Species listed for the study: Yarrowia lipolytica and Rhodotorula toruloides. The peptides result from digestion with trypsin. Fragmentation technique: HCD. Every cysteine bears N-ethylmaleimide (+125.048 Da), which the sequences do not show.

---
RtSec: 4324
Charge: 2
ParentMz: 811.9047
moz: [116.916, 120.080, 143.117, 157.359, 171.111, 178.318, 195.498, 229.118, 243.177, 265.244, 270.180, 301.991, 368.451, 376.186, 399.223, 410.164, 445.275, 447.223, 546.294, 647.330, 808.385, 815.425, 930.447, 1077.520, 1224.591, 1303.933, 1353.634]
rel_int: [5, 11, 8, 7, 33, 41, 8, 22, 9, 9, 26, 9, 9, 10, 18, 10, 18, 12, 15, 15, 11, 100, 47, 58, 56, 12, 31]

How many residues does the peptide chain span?
The peptide is 15 residues long.

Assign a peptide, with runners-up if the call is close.
* VAVEFFDPASDVQAK	0.99

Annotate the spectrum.
120.080  imm F
143.117  a(2)
171.111  b(2)
229.118  int(VE)
270.180  b(3)
376.186  int(VEF)
399.223  b(4)
445.275  y(4)
447.223  int(AVEF)
546.294  b(5)
647.330  y(6)
808.385  b(7)
815.425  y(8)
930.447  y(9)
1077.520  y(10)
1224.591  y(11)
1353.634  y(12)